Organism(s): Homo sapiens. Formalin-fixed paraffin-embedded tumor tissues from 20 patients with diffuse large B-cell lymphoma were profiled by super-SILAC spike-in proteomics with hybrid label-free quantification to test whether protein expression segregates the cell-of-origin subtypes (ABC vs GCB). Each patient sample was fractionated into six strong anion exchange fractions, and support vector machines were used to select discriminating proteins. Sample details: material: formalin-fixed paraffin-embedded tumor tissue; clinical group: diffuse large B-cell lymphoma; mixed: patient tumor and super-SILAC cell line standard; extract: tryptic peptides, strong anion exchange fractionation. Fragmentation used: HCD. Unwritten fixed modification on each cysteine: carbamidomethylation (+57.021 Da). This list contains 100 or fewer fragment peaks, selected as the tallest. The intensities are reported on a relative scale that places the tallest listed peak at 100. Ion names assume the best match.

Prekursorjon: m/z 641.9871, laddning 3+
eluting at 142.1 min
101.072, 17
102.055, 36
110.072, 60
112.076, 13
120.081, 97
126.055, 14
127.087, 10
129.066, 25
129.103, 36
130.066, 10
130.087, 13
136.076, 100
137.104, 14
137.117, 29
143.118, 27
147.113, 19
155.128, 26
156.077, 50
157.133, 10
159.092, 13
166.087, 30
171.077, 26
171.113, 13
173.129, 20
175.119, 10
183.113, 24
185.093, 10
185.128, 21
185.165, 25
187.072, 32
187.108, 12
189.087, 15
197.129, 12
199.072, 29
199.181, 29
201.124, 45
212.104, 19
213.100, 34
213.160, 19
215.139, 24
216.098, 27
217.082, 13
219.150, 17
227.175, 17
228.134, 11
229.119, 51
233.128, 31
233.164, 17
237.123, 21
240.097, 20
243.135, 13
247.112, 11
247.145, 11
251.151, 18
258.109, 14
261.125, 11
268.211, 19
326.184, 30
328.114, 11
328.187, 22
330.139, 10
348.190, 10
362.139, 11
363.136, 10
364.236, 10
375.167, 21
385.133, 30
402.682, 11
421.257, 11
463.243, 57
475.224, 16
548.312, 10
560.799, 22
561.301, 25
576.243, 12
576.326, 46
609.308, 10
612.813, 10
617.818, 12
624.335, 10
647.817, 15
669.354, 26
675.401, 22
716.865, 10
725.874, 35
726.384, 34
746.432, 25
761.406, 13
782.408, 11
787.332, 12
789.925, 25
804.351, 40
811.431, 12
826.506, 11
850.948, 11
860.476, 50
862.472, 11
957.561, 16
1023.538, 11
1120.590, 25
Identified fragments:
- 136.08: imm. Y
- 110.07: imm. H
- 463.24: y4
- 229.12: b2
- 156.08: y1
- 860.48: y8
- 576.33: y5
- 201.12: a2
- 804.35: b7
- 213.10: y2
- 326.18: y3
- 1120.59: y10
- 746.43: y7
- 561.30: y10++ isotope
- 675.40: y6
- 560.80: y10++
- 328.19: b3
- 375.17: NPY internal
- 101.07: imm. Q
- 475.22: b4
- 787.33: b7-NH3
- 617.82: y11++
- 421.26: AVIH internal
- 362.14: DVM(ox) internal
- 1023.54: y9
- 330.14: SQN internal
- 363.14: M(ox)SQ internal
- 364.24: IHL internal
- 609.31: y11-NH3++
Proposed peptide: LDVM(ox)SQNPYNAVIHLGH
Confidence: high, 99%
Modified residues: oxidation on M4
Elemental formula: C84H130N24O26S
Theoretical neutral mass: 1922.9309 Da
Precursor mass error: +4.5 ppm
From protein: WD repeat-containing protein 46 (WDR46, O15213)
Position in protein: 320-336
Taxon: Homo sapiens
Measured neutral mass: 1922.939 Da